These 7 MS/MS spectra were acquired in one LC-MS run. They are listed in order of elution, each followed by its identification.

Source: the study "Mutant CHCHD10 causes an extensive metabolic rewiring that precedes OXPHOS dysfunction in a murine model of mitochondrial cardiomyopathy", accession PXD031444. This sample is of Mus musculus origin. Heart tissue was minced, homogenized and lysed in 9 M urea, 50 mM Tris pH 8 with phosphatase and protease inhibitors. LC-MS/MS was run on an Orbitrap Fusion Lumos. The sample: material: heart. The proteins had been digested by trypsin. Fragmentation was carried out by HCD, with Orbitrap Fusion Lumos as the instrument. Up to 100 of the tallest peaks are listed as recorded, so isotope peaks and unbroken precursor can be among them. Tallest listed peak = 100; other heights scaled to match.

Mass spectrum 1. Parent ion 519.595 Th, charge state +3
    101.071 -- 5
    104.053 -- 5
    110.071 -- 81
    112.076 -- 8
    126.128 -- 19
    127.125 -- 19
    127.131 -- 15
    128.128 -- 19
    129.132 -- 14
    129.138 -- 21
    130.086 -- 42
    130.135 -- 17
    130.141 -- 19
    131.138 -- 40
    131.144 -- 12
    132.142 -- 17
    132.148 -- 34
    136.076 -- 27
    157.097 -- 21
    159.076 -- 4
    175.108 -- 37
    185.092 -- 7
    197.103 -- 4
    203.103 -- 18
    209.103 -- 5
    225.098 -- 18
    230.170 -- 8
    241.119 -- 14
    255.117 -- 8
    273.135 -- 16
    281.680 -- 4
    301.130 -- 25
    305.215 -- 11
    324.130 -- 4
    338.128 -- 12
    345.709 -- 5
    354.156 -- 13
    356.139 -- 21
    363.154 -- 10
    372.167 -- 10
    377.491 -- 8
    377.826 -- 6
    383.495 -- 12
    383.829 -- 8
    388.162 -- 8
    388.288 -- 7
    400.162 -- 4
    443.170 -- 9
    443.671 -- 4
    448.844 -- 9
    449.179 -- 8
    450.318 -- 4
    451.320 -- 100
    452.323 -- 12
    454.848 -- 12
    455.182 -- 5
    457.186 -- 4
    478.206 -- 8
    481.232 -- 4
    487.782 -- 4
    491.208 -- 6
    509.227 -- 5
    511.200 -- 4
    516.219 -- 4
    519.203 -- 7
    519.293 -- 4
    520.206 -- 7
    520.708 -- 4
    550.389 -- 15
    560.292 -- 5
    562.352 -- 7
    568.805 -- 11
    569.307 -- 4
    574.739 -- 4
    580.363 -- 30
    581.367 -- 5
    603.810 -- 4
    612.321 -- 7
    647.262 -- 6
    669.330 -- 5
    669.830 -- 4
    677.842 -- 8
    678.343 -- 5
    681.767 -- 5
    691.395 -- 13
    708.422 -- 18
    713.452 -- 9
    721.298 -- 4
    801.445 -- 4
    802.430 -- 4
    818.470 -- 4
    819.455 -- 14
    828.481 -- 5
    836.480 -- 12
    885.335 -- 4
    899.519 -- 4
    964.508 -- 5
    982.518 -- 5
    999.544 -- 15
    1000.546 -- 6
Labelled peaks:
  451.320 y1
  580.363 y2
  708.422 y3
  836.480 y4
  999.544 y5
  568.805 y6^2+
  612.321 y7^2+
  677.842 y8^2+
  203.103 b2
  721.298 b6
  562.352 y2-18
  281.680 y2-18^2+
  691.395 y3-17
  345.709 y3-18^2+
  818.470 y4-18
  819.455 y4-17
  982.518 y5-17
  560.292 y6-17^2+
  603.810 y7-17^2+
  669.330 y8-17^2+
  185.092 b2-18
  175.108 a2
  197.103 int SH-28
  225.098 int SH
  273.135 int HY-28
  301.130 int HY
  338.128 int MSH-18
  356.139 int MSH
  388.162 int SHY
  457.186 int TMSH
  516.219 int SHYQ
  519.203 int MSHY
  101.071 Imm-Q
  104.053 Imm-M
  110.071 Imm-H
  136.076 Imm-Y
  305.215 whole tag
  126.128 reporter ion
  127.125 reporter ion
  127.131 reporter ion
  128.128 reporter ion
  129.132 reporter ion
  129.138 reporter ion
  130.135 reporter ion
  130.141 reporter ion
  131.138 reporter ion
  131.144 reporter ion
  132.142 reporter ion
  132.148 reporter ion
  452.323 y1 isotope
  569.307 y6^2+ isotope
  581.367 y2 isotope
  669.830 y8-17^2+ isotope
  678.343 y8^2+ isotope
  1000.546 y5 isotope
Peptide call: TTMSHYQQEK(+304.21)
Confidence in the match: confident, 99%

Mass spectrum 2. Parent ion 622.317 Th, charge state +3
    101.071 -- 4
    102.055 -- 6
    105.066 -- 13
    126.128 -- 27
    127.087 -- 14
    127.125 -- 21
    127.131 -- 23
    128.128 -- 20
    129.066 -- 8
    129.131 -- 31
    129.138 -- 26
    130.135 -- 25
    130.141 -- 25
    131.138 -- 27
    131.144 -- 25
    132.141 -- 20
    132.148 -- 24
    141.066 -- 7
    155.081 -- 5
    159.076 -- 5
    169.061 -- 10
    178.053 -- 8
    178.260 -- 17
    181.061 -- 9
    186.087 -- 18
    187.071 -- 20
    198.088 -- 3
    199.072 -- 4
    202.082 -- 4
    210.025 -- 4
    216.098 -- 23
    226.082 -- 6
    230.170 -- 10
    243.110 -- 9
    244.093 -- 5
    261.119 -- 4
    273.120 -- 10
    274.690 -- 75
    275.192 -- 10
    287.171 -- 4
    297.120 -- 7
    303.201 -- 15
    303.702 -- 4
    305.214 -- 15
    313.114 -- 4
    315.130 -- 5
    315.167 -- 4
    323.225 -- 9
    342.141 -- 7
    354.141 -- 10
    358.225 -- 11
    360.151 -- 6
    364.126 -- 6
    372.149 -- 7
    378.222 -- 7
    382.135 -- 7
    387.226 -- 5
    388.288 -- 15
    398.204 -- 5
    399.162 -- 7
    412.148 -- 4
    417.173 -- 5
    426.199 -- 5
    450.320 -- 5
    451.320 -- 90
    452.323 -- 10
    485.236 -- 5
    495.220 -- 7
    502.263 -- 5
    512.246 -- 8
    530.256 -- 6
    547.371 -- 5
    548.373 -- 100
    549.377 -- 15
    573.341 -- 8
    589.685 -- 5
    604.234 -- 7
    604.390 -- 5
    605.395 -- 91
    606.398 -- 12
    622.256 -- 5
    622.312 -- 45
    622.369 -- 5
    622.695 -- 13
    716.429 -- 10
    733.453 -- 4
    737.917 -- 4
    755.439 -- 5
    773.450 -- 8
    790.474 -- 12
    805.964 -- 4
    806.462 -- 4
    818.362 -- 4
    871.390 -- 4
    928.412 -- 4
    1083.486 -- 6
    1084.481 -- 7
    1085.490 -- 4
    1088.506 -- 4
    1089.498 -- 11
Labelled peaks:
  451.320 y1
  548.373 y2
  274.690 y2^2+
  605.395 y3
  303.201 y3^2+
  733.453 y4
  790.474 y5
  216.098 b2
  273.120 b3
  360.151 b4
  417.173 b5
  530.256 b6
  818.362 b10
  716.429 y4-17
  773.450 y5-17
  387.226 y5-17^2+
  198.088 b2-18
  199.072 b2-17
  342.141 b4-18
  399.162 b5-18
  512.246 b6-18
  871.390 b11-18
  928.412 b12-18
  502.263 a6
  622.312 precursor^3+
  127.087 int GP-28
  129.066 int GA
  155.081 int GP
  159.076 int GE-28
  169.061 int GE-18
  186.087 int QG
  187.071 int GE
  202.082 int GSG
  226.082 int GEG-18
  243.110 int GQG
  244.093 int GEG
  297.120 int EGQ-18
  315.130 int EGQ
  315.167 int GSGL
  372.149 int GEGQ
  101.071 Imm-Q
  102.055 Imm-E
  305.214 whole tag
  126.128 reporter ion
  127.125 reporter ion
  127.131 reporter ion
  128.128 reporter ion
  129.131 reporter ion
  129.138 reporter ion
  130.135 reporter ion
  130.141 reporter ion
  131.138 reporter ion
  131.144 reporter ion
  132.141 reporter ion
  132.148 reporter ion
  275.192 y2^2+ isotope
  303.702 y3^2+ isotope
  452.323 y1 isotope
  549.377 y2 isotope
  606.398 y3 isotope
Peptide call: SQGSGLSSGGAGEGQGPK(+304.21)
Confidence in the match: confident, 99%

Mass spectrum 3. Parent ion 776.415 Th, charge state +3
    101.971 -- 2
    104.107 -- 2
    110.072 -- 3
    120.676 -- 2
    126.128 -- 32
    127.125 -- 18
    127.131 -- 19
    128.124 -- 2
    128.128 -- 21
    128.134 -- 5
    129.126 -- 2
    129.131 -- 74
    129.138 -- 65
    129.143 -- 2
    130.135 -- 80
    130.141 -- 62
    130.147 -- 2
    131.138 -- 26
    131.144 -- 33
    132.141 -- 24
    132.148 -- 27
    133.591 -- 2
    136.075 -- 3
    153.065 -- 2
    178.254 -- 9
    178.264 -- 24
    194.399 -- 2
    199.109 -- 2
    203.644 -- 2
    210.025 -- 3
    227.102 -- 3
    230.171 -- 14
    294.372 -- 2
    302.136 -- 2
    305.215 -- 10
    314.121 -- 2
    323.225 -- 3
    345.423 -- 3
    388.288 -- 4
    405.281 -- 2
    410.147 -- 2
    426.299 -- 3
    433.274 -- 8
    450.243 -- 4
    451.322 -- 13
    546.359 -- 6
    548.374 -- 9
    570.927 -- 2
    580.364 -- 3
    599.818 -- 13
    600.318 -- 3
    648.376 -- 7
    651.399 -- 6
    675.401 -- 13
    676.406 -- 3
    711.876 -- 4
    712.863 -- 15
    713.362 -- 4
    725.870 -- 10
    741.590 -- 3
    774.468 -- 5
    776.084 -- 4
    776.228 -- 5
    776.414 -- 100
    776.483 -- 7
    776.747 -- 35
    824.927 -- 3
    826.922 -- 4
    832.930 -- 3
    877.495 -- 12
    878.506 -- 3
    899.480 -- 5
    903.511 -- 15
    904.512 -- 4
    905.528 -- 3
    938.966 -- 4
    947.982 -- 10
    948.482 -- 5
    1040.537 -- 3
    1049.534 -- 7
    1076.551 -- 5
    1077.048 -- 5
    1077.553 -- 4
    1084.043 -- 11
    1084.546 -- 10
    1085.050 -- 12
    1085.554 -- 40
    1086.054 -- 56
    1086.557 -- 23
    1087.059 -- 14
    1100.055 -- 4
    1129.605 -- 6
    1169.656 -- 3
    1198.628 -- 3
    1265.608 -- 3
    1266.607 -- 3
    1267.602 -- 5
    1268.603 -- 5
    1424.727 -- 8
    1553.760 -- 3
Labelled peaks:
  451.322 y1
  580.364 y2
  651.399 y3
  899.480 y5
  450.243 y5^2+
  1198.628 y8
  599.818 y8^2+
  1424.727 y10
  712.863 y10^2+
  1553.760 y11
  826.922 y12^2+
  947.982 y14^2+
  433.274 b1
  546.359 b2
  675.401 b3
  774.468 b4
  903.511 b5
  1129.605 b7
  938.966 y14-18^2+
  405.281 a1
  776.414 precursor^3+
  305.215 whole tag
  126.128 reporter ion
  127.125 reporter ion
  127.131 reporter ion
  128.124 reporter ion
  128.128 reporter ion
  128.134 reporter ion
  129.126 reporter ion
  129.131 reporter ion
  129.138 reporter ion
  129.143 reporter ion
  130.135 reporter ion
  130.141 reporter ion
  130.147 reporter ion
  131.138 reporter ion
  131.144 reporter ion
  132.141 reporter ion
  132.148 reporter ion
  600.318 y8^2+ isotope
  676.406 b3 isotope
  713.362 y10^2+ isotope
  776.747 precursor^3+ isotope
  904.512 b5 isotope
  948.482 y14^2+ isotope
Peptide call: (+304.21)-QLEVEPEGLEPEAEK(+304.21) with a sodium ion in place of a proton (+21.982 Da) (unlocalised)
Confidence in the match: probable, 90%

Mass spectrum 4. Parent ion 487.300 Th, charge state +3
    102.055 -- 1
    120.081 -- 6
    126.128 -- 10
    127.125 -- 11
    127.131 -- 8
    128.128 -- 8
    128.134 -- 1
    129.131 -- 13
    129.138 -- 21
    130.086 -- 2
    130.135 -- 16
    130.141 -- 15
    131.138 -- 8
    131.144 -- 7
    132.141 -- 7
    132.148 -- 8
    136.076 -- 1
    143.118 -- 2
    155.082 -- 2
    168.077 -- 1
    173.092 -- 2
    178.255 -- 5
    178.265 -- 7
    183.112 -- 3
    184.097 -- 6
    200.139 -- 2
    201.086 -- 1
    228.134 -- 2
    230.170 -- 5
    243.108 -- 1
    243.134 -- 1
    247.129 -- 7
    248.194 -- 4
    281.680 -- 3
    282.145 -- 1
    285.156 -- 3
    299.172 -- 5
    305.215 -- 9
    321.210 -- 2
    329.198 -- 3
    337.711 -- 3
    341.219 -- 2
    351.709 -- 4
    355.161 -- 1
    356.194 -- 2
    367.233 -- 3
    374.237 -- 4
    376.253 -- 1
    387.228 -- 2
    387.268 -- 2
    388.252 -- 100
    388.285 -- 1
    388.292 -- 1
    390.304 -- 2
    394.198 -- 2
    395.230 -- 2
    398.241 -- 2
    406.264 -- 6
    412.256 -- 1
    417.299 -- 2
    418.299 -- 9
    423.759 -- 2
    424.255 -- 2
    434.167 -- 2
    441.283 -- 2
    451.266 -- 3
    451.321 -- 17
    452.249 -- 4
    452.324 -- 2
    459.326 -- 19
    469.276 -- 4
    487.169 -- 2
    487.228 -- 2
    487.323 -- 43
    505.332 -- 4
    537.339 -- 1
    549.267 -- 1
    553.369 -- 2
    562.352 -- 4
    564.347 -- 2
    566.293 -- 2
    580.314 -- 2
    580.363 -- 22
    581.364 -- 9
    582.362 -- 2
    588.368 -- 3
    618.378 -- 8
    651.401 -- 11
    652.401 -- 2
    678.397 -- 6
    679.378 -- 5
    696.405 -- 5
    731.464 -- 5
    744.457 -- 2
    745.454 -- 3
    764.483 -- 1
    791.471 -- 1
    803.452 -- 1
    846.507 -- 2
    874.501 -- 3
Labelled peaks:
  451.321 y1
  580.363 y2
  651.401 y3
  764.483 y4
  299.172 b3
  412.256 b4
  469.276 b5
  696.405 b7
  562.352 y2-18
  281.680 y2-18^2+
  374.237 y4-17^2+
  168.077 b2-18
  282.145 b3-17
  395.230 b4-17
  451.266 b5-18
  452.249 b5-17
  564.347 b6-18
  678.397 b7-18
  679.378 b7-17
  791.471 b8-18
  441.283 a5
  285.156 int GIN
  341.219 int INI
  398.241 int LGIN
  102.055 Imm-E
  305.215 whole tag
  126.128 reporter ion
  127.125 reporter ion
  127.131 reporter ion
  128.128 reporter ion
  128.134 reporter ion
  129.131 reporter ion
  129.138 reporter ion
  130.135 reporter ion
  130.141 reporter ion
  131.138 reporter ion
  131.144 reporter ion
  132.141 reporter ion
  132.148 reporter ion
  452.324 y1 isotope
  581.364 y2 isotope
  582.362 y2 2nd isotope
  652.401 y3 isotope
Peptide call: QGLLGINIAEK(+304.21)
Confidence in the match: confident, 99%

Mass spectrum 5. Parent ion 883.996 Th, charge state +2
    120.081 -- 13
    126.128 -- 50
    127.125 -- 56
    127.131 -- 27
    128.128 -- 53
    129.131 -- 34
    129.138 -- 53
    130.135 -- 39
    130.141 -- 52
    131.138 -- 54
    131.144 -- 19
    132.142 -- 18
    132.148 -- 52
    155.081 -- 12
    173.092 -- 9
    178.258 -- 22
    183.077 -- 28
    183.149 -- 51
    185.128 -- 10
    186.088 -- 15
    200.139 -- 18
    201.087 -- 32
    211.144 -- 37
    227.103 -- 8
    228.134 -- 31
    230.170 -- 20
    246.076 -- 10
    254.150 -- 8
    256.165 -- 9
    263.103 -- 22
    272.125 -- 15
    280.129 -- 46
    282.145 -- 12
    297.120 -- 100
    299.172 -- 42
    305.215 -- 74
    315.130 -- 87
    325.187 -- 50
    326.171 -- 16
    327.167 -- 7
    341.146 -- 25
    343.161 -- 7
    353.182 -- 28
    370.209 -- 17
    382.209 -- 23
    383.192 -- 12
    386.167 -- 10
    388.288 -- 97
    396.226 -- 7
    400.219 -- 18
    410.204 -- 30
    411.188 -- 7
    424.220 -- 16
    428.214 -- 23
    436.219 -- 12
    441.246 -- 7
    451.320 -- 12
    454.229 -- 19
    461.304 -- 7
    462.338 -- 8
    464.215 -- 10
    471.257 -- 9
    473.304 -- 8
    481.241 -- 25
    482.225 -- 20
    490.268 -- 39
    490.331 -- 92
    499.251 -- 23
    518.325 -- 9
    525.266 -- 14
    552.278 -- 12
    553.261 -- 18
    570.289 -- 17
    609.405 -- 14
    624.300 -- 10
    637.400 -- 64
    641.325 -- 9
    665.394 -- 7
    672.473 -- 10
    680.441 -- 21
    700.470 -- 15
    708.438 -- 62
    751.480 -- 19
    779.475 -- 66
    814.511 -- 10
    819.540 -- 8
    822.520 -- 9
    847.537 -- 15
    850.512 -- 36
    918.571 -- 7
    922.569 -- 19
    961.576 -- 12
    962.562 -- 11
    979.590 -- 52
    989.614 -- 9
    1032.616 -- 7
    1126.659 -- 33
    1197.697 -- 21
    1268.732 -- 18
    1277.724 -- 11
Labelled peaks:
  280.129 y2
  490.268 y4
  922.569 y5
  979.590 y6
  1126.659 y7
  1197.697 y8
  1268.732 y9
  201.087 b2
  315.130 b3
  428.214 b4
  499.251 b5
  570.289 b6
  641.325 b7
  1277.724 b10
  263.103 y2-17
  962.562 y6-17
  183.077 b2-18
  297.120 b3-18
  410.204 b4-18
  411.188 b4-17
  481.241 b5-18
  482.225 b5-17
  552.278 b6-18
  553.261 b6-17
  624.300 b7-17
  173.092 a2
  400.219 a4
  471.257 a5
  256.165 int LAA
  299.172 int ANL
  325.187 int PIN
  370.209 int ANLA
  637.400 int FGK(+304.21)
  700.470 int GK(+304.21)PI
  708.438 int AFGK(+304.21)
  120.081 Imm-F
  305.215 whole tag
  126.128 reporter ion
  127.125 reporter ion
  127.131 reporter ion
  128.128 reporter ion
  129.131 reporter ion
  129.138 reporter ion
  130.135 reporter ion
  130.141 reporter ion
  131.138 reporter ion
  131.144 reporter ion
  132.142 reporter ion
  132.148 reporter ion
Peptide call: EANLAAAFGK(+304.21)PINF
Confidence in the match: confident, 99%

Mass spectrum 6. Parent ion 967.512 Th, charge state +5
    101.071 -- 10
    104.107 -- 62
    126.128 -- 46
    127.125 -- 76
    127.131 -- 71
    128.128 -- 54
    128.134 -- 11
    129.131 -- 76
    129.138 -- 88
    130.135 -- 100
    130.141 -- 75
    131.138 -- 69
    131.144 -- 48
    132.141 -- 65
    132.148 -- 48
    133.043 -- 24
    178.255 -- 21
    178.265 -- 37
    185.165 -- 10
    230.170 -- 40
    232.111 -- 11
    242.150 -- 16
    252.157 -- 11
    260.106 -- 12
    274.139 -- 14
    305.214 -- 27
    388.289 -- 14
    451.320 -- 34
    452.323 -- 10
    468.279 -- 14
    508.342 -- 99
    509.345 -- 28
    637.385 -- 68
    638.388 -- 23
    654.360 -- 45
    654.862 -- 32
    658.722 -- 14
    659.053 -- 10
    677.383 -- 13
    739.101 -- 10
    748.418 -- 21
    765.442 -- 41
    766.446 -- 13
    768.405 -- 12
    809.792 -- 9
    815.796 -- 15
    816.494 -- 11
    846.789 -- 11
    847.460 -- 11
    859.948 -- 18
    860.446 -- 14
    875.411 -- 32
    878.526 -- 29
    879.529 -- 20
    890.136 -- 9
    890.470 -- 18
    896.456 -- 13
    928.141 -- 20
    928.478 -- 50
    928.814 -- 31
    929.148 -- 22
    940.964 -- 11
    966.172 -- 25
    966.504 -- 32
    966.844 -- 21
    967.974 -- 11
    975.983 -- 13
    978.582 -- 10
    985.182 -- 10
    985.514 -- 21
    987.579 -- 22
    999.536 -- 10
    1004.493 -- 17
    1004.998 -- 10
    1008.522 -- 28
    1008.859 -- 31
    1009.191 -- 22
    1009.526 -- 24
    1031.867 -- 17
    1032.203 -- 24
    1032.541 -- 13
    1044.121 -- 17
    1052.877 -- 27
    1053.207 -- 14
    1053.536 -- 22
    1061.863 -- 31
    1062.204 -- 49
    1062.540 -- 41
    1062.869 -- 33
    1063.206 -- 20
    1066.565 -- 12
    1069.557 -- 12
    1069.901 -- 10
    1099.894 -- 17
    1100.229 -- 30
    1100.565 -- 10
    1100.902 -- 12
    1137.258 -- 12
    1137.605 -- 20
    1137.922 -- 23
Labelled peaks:
  451.320 y1
  508.342 y2
  637.385 y3
  765.442 y4
  878.526 y5
  468.279 b1
  875.411 b4
  654.360 b5^2+
  859.948 b10^2+
  846.789 b15^3+
  928.141 b17^3+
  1008.522 b20^3+
  1061.863 b21^3+
  1137.258 b23^3+
  748.418 y4-17
  242.150 int LGA
  677.383 int EDK(+304.21)
  101.071 Imm-Q
  133.043 Imm-C(cam)
  305.214 whole tag
  126.128 reporter ion
  127.125 reporter ion
  127.131 reporter ion
  128.128 reporter ion
  128.134 reporter ion
  129.131 reporter ion
  129.138 reporter ion
  130.135 reporter ion
  130.141 reporter ion
  131.138 reporter ion
  131.144 reporter ion
  132.141 reporter ion
  132.148 reporter ion
  452.323 y1 isotope
  509.345 y2 isotope
  638.388 y3 isotope
  654.862 b5^2+ isotope
  766.446 y4 isotope
  860.446 b10^2+ isotope
  879.529 y5 isotope
  928.478 b17^3+ isotope
  928.814 b17^3+ 2nd isotope
  929.148 b17^3+ 3rd isotope
  1008.859 b20^3+ isotope
  1009.191 b20^3+ 2nd isotope
  1009.526 b20^3+ 3rd isotope
  1062.204 b21^3+ isotope
  1062.540 b21^3+ 2nd isotope
  1062.869 b21^3+ 3rd isotope
Peptide call: (+304.21)-YYEDK(+304.21)PEGGAC(+57.02)AGVK(+304.21)EDLGAC(+57.02)LLQSAC(+57.02)VLQEGK(+304.21) via the M+1 peak
Confidence in the match: confident, 98%

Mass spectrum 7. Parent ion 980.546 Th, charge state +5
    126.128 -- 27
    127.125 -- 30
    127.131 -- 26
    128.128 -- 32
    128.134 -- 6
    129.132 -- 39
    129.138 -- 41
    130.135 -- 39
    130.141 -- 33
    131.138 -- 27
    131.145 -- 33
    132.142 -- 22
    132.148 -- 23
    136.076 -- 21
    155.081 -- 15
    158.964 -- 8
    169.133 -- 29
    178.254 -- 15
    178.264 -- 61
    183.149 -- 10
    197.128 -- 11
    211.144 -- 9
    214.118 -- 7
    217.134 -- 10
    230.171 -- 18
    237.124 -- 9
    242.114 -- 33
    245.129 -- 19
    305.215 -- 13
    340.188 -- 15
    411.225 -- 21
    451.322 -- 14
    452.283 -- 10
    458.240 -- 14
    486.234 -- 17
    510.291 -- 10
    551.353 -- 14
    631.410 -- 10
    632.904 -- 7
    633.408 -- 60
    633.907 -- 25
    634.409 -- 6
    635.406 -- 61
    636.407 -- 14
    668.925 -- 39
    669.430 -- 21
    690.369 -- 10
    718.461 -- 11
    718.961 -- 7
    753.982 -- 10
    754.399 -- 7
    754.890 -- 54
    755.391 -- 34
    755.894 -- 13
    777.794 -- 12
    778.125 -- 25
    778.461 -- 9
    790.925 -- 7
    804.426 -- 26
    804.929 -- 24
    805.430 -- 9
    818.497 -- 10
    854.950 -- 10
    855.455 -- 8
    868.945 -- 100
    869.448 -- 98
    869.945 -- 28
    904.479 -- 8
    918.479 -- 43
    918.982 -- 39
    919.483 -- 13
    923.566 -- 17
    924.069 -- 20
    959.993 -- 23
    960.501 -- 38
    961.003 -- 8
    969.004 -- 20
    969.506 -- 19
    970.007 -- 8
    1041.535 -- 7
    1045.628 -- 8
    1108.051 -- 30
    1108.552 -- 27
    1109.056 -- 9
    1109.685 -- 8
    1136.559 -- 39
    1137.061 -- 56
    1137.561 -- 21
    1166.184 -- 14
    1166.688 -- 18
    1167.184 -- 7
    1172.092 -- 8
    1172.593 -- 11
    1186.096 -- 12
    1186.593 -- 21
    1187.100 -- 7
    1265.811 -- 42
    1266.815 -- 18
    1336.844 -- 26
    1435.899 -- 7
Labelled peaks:
  451.322 y1
  635.406 y3
  1265.811 y6
  633.408 y6^2+
  1336.844 y7
  668.925 y7^2+
  718.461 y8^2+
  753.982 y9^2+
  818.497 y10^2+
  923.566 y12^2+
  1045.628 y14^2+
  1166.184 y17^2+
  777.794 y17^3+
  452.283 b1
  551.353 b2
  690.369 b9^2+
  754.890 b10^2+
  804.426 b11^2+
  868.945 b12^2+
  918.479 b13^2+
  969.004 b14^2+
  1108.051 b16^2+
  1136.559 b17^2+
  1186.096 b18^2+
  959.993 b14-18^2+
  1041.535 b15-18^2+
  155.081 int GP
  169.133 int VP-28
  183.149 int PL-28
  197.128 int VP
  211.144 int PL
  217.134 int PF-28
  242.114 int PGS
  245.129 int PF
  340.188 int PLE
  411.225 int PLEA
  486.234 int PGSPF
  510.291 int PLEAV
  631.410 int PTK(+304.21)
  136.076 Imm-Y
  305.215 whole tag
  126.128 reporter ion
  127.125 reporter ion
  127.131 reporter ion
  128.128 reporter ion
  128.134 reporter ion
  129.132 reporter ion
  129.138 reporter ion
  130.135 reporter ion
  130.141 reporter ion
  131.138 reporter ion
  131.145 reporter ion
  132.142 reporter ion
  132.148 reporter ion
  633.907 y6^2+ isotope
  634.409 y6^2+ 2nd isotope
  636.407 y3 isotope
  669.430 y7^2+ isotope
  718.961 y8^2+ isotope
  755.391 b10^2+ isotope
  755.894 b10^2+ 2nd isotope
  778.125 y17^3+ isotope
  778.461 y17^3+ 2nd isotope
  804.929 b11^2+ isotope
  805.430 b11^2+ 2nd isotope
  869.448 b12^2+ isotope
  869.945 b12^2+ 2nd isotope
  918.982 b13^2+ isotope
  919.483 b13^2+ 2nd isotope
  924.069 y12^2+ isotope
  960.501 b14-18^2+ isotope
  961.003 b14-18^2+ 2nd isotope
  969.506 b14^2+ isotope
  970.007 b14^2+ 2nd isotope
  1108.552 b16^2+ isotope
  1109.056 b16^2+ 2nd isotope
  1137.061 b17^2+ isotope
  1137.561 b17^2+ 2nd isotope
  1166.688 y17^2+ isotope
  1167.184 y17^2+ 2nd isotope
  1186.593 b18^2+ isotope
  1187.100 b18^2+ 2nd isotope
  1266.815 y6 isotope
Peptide call: (+304.21)-FVPREEGPYEVEVTYDGVPVPGSPFPLEAVAPTK(+304.21)PSK(+304.21) via the M+1 peak
Confidence in the match: probable, 90%